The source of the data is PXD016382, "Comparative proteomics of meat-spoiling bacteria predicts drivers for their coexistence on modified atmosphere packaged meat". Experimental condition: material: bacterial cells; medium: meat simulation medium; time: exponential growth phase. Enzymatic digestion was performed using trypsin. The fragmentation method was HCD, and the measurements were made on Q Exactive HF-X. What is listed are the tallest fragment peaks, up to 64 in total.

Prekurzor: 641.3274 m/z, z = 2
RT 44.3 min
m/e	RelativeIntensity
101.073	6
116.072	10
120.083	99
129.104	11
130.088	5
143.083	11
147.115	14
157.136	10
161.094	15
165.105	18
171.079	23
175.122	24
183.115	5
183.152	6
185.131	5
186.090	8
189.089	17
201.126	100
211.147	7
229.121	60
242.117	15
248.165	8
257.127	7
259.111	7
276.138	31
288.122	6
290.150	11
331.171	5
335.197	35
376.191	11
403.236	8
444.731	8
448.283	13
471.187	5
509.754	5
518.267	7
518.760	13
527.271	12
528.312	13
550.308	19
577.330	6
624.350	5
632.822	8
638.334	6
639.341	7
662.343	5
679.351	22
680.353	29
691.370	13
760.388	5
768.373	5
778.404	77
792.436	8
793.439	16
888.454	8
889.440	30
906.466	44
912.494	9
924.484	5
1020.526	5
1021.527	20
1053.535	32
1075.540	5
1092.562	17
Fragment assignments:
101.07	Q immonium
120.08	F immonium
129.10	y1-H2O
130.09	y1-NH3
147.12	y1
161.09	internal ST-CO
171.08	internal ST-H2O
189.09	internal ST
201.13	a2
229.12	b2
248.17	y2
276.14	internal FQ
335.20	y3
376.19	b3
444.73	y8-H2O++
448.28	y4
518.27	y9-H2O++
518.76	y9-NH3++
527.27	y9++
577.33	y5
691.37	y6
760.39	y7-H2O
778.40	y7
888.45	y8-H2O
889.44	y8-NH3
906.47	y8
1053.54	y9
Proposed sequence: DLFQSNEISTK
How sure: almost certain
PTMs: none | Matched intensity: 65% | Bonds covered: 9 of 10 | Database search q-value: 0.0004 | Measured neutral mass: 1280.640 Da | Order taken from the database: D1-L2